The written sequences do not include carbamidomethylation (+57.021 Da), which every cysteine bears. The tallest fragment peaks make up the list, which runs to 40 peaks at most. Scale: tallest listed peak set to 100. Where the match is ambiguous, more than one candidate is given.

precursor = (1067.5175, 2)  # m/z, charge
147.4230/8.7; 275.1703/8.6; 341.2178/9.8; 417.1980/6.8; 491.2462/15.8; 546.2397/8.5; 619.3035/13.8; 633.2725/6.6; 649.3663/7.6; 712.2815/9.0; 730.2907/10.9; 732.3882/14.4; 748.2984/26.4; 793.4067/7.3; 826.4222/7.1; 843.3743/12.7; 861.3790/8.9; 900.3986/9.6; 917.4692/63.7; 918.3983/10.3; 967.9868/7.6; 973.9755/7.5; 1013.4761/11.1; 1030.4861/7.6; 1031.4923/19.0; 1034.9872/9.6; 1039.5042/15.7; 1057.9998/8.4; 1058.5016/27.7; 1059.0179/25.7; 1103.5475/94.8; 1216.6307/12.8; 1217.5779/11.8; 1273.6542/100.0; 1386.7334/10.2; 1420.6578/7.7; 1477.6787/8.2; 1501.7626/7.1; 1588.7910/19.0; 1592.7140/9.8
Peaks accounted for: 275.1703 y3, 491.2462 y5, 619.3035 y6, 732.3882 y7, 917.4692 y9, 1103.5475 y10, 1216.6307 y11, 1273.6542 y12, 1386.7334 y13, 1501.7626 y14, 1588.7910 y15, 417.1980 b4, 546.2397 b5, 633.2725 b6, 748.2984 b7, 861.3790 b8, 918.3983 b9, 1031.4923 b10, 1217.5779 b11, 730.2907 b7-H2O, 843.3743 b8-H2O, 900.3986 b9-H2O, 1013.4761 b10-H2O, 1058.5016 prec-H2O²⁺
Candidates, best first:
#1 STIDESDIGIWGQLQTDGAK (0.99)
Molecular formula: C91H144N24O35; Explained intensity: 77%; Cleavages seen: 12 of 19; Observed mass: 2133.020 Da; Stretches of unproven order: S1-D4, G12-Q13, T16-D17, G18-K20

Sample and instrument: Sample details: run type: standard. Ions fragmented via HCD. The sample consists of synthetic peptides.